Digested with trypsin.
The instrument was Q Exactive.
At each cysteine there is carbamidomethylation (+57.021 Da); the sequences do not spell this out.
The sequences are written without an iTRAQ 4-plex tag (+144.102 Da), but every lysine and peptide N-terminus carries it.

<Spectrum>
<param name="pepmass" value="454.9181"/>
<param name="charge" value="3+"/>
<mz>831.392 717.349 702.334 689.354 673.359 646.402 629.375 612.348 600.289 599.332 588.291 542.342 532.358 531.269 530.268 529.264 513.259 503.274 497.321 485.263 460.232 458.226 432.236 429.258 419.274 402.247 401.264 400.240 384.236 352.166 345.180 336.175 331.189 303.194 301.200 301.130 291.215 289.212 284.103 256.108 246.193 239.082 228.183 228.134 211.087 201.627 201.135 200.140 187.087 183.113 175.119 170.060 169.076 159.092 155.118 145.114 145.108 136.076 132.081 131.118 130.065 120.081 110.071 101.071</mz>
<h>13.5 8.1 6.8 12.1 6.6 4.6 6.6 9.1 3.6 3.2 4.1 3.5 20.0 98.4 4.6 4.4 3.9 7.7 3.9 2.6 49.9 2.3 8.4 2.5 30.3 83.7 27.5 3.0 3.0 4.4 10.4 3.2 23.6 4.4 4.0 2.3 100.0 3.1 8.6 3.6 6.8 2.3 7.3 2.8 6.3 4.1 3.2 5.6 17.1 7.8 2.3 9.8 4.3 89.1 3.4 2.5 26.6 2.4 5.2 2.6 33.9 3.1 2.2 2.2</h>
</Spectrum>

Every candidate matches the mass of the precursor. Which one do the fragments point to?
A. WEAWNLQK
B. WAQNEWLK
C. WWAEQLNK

A
Totals of matched b and y ions: 9 for A, 2 for B and 4 for C.

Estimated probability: 0.99
What each peak is:
  101.071 imm Q
  145.108 intact tag
  159.092 imm W
  200.140 internal NL-CO
  201.627 y2-NH3²⁺
  228.134 internal NL
  291.215 y1
  301.130 internal WN
  303.194 a1
  331.189 b1
  401.264 y2-H2O
  402.247 y2-NH3
  419.274 y2
  432.236 a2
  460.232 b2
  503.274 a3
  513.259 b3-H2O
  531.269 b3
  532.358 y3
  629.375 y4-NH3
  646.402 y4
  689.354 a4
  717.349 b4
  831.392 b5